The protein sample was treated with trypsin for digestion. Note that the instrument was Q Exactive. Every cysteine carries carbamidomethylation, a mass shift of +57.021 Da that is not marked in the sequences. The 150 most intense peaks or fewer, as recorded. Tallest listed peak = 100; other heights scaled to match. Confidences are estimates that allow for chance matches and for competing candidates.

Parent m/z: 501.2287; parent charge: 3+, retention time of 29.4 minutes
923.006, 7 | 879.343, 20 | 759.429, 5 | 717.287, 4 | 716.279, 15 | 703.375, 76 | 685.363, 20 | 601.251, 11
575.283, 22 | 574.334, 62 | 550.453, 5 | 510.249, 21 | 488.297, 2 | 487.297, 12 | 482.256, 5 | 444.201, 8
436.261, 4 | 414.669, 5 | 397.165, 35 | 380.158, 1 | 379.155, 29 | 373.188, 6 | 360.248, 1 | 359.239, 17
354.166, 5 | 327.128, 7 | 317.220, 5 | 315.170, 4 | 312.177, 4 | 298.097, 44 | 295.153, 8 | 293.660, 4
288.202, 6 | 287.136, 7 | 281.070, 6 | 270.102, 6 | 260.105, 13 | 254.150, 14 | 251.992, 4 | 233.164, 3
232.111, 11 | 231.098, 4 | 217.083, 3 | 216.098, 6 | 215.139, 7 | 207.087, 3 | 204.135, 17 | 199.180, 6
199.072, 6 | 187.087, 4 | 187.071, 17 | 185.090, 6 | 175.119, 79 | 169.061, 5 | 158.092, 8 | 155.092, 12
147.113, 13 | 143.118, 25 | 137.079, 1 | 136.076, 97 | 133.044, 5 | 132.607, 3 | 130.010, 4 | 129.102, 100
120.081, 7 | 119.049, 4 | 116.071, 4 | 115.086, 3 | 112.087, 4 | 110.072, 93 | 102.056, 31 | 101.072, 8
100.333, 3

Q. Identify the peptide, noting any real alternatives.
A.
1. HCVIIYDECHR (99%)

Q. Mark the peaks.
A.
- 102.056: immonium E
- 110.072: immonium H
- 112.087: immonium R-NH3
- 133.044: immonium C(cam)
- 136.076: immonium Y
- 137.079: immonium Y isotope
- 158.092: y1-NH3
- 175.119: y1
- 232.111: internal CV-CO
- 260.105: internal CV
- 270.102: a2
- 295.153: y2-NH3
- 298.097: b2
- 312.177: y2
- 373.188: internal CVI
- 379.155: b3-H2O
- 380.158: b3-H2O isotope
- 397.165: b3
- 482.256: a4
- 510.249: b4
- 601.251: y4
- 716.279: y5
- 717.287: y5 isotope
- 879.343: y6
Likely co-fragmented peptide: EGIESQAIR (2+, m/z 501.76): b2 187.071, y2 288.202, y3 359.239, y4 487.297, y5 574.334, y6 703.375